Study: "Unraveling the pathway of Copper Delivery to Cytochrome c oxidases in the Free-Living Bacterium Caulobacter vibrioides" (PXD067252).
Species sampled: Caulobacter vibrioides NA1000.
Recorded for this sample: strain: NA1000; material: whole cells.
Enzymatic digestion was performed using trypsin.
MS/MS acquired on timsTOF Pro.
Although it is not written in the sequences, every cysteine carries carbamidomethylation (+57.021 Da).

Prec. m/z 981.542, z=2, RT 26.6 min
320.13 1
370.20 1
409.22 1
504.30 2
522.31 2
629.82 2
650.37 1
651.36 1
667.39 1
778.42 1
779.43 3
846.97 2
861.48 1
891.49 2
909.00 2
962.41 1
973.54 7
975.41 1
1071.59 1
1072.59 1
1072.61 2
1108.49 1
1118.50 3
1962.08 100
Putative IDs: {"GTIHLQQLPNNSPSSLKK": "90%"}
Calculated monoisotopic mass: 1961.0694 Da; Matched intensity: 9%; Bonds covered: 5 of 17; Protein's organism: Caulobacter vibrioides; Order not fixed by the main ion series: G1-H4, P9-K18
Peak assignments: b5 at 522.31; b8 at 891.49; b5-18 at 504.30; b4 at 409.22; b7 at 778.42; y10 iso1 at 1072.59; b6 at 650.37; y10 at 1071.59